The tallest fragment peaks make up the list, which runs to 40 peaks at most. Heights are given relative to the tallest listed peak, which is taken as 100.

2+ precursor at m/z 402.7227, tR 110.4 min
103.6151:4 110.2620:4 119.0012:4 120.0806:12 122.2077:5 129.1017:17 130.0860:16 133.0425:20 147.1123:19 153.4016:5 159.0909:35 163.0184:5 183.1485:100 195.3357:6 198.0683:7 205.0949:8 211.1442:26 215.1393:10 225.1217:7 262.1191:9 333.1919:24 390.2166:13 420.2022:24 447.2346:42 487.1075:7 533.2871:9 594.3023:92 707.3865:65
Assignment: PLFGGWK
Match confidence: 99%
Next best: none found
PTMs: none
Chemical formula: C41H57N9O8
Calculated monoisotopic mass: 803.4330 Da
Precursor error: -2.7 ppm
Intensity explained: 80%
Bonds covered: 6 of 6
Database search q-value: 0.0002
Protein: Dolichyl-diphosphooligosaccharide--protein glycosyltransferase subunit 1 (RPN1, P04843)
Observed mass: 803.431 Da
Peptide ends: one end was not made by the enzyme
Labelled peaks: y1 147.1123 | y2 333.1919 | y3 390.2166 | y4 447.2346 | y5 594.3023 | y6 707.3865 | b2 211.1442 | y1-H2O 129.1017 | y1-NH3 130.0860 | a2 183.1485 | FG internal 205.0949 | FGG internal 262.1191 | immonium F 120.0806 | immonium W 159.0909

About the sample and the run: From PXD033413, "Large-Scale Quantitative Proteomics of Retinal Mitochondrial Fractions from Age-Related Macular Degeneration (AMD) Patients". The specimen is from Homo sapiens. Sample details: material: retinal pigment epithelium, organelle-enriched fraction; clinical group: no AMD (Minnesota Grading System stage 1). Protease for the digest: trypsin. Instrument: Orbitrap Fusion Lumos.